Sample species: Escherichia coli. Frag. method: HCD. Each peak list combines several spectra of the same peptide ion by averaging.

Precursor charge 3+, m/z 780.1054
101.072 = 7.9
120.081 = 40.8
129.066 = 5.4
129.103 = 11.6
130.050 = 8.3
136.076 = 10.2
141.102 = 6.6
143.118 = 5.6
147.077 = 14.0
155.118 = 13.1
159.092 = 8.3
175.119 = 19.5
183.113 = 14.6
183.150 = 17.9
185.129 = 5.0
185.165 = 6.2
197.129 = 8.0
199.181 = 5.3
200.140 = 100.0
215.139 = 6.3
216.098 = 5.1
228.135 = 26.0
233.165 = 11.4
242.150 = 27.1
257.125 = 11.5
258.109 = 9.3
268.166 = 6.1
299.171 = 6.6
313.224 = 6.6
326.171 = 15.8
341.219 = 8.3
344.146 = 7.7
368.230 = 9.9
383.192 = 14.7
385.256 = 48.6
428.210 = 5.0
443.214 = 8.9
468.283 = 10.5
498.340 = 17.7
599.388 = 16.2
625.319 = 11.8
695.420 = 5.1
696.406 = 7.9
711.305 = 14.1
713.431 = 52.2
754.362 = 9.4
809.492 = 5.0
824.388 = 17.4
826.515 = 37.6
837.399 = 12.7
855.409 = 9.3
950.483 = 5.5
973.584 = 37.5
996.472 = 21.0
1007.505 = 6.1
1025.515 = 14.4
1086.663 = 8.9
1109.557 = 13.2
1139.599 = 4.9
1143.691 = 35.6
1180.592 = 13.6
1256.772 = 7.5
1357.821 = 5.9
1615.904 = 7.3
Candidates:
* NIPIDGIEETLGLFINTLPLR - near certain
PTMs: none; Calculated monoisotopic mass: 2337.2944 Da; Share of listed intensity explained: 58%; Backbone bonds with an ion: 13 of 20; Order not shown by the fragments: N1-I2, P3-I7, P19-L20
What each peak is: 175.119 y1; 385.256 y3; 498.340 y4; 599.388 y5; 713.431 y6; 826.515 y7; 973.584 y8; 1086.663 y9; 1143.691 y10; 1256.772 y11; 1357.821 y12; 1615.904 y14; 228.135 b2; 368.230 y3-NH3; 695.420 y6-H2O; 696.406 y6-NH3; 809.492 y7-NH3; 200.140 a2; 197.129 internal TL-H2O; 215.139 internal TL; 216.098 internal NT; 326.171 internal PID; 383.192 internal PIDG; 625.319 internal PIDGIE; 120.081 Imm-F